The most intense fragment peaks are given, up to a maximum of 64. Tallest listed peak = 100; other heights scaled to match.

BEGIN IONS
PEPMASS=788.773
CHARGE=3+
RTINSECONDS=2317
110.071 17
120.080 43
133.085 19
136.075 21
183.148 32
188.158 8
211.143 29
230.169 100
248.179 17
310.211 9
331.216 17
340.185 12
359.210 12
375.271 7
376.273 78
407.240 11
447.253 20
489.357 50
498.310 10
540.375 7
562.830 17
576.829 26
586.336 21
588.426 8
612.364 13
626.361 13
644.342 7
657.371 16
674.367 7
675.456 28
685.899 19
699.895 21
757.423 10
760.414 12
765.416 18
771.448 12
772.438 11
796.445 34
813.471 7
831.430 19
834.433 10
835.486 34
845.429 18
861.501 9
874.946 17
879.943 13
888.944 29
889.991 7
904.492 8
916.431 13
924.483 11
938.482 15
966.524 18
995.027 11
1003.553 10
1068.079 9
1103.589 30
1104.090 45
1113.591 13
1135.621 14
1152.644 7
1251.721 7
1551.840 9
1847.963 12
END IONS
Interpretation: (tmt)-ELNARPLEVFMC(cam)SVLK(tmt) (confidence 99%)
PTMs: a TMT 6/10/11-plex tag on the N-terminus, carbamidomethylation on C12 and a TMT 6/10/11-plex tag on K16; Molecular formula: C100[13C]8H180N24[15N]2O28S2; Monoisotopic mass: 2363.3111 Da; Intensity explained: 66%; Bonds covered: 12 of 15; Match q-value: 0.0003
What each peak is: 120.080 = imm. F, 183.148 = internal-PL-CO, 211.143 = internal-PL, 230.169 = intact tag, 331.216 = a(1), 340.185 = internal-PLE, 359.210 = b(1), 376.273 = y(1), 407.240 = b(5)(2+), 447.253 = b(6)-NH3(2+), 489.357 = y(2), 576.829 = b(8)(2+), 586.336 = b(3), 588.426 = y(3), 626.361 = b(9)(2+), 657.371 = b(4), 675.456 = y(4), 699.895 = b(10)(2+), 765.416 = b(11)(2+), 796.445 = b(5)-NH3, 813.471 = b(5), 835.486 = y(5), 845.429 = b(12)(2+), 879.943 = b(13)-H2O(2+), 888.944 = b(13)(2+), 889.991 = y(13)(2+), 938.482 = b(14)(2+), 966.524 = y(6), 995.027 = b(15)(2+), 1003.553 = y(15)(2+), 1113.591 = y(7), 1135.621 = b(8)-NH3, 1152.644 = b(8), 1251.721 = b(9), 1551.840 = y(11)

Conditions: Enzyme used for proteolysis: trypsin. Which fragmentation method? HCD.